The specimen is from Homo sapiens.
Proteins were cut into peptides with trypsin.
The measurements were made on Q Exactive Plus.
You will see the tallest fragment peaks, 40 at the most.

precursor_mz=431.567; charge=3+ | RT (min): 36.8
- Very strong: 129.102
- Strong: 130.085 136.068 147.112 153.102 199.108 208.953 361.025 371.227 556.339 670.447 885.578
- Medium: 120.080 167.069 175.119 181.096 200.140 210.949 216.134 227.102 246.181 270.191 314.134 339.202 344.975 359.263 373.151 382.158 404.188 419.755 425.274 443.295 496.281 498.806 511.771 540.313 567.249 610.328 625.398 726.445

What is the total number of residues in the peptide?
Length: 11 residues.

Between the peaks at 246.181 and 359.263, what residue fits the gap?
Between the peaks lies a gap of 113.082, matching leucine or isoleucine (L/I), for which the residue mass is 113.084.

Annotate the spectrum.
147.112 y_1; 246.181 y_2; 359.263 y_3; 670.447 y_6; 885.578 y_8; 443.295 y_8++; 556.339 y_10++; 371.227 y_10+++; 129.102 y_1-H2O; 130.085 y_1-NH3; 498.806 y_9-H2O++; 181.096 b_2-H3PO4; 314.134 internal-PES; 425.274 internal-PTIL

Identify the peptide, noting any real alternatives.
T(ph)PESKPTILVK [near certain]